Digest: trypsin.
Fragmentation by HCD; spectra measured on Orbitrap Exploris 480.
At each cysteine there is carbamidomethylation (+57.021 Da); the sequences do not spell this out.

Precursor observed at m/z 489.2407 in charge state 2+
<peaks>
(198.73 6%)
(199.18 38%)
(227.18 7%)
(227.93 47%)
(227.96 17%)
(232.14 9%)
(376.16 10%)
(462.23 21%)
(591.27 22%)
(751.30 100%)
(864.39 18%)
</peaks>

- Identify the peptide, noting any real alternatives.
  LLCETEGR [99%]

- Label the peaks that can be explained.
  a2 (199.18); b2 (227.18); y2 (232.14); y6²⁺ (376.16); y4 (462.23); y5 (591.27); y6 (751.30); y7 (864.39)

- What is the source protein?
  Myosin-binding protein C, cardiac-type (Mybpc3, O70468, Mus musculus), residues 713 to 720 (other genes whose proteins hold it: 2).

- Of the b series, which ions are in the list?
  b2.

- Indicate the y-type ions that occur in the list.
  y2, y4, y5, y6 and y7.

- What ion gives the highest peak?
  m/z 751.30 is labelled y6, which refers to the last 6 residues (CETEGR), charge 1+.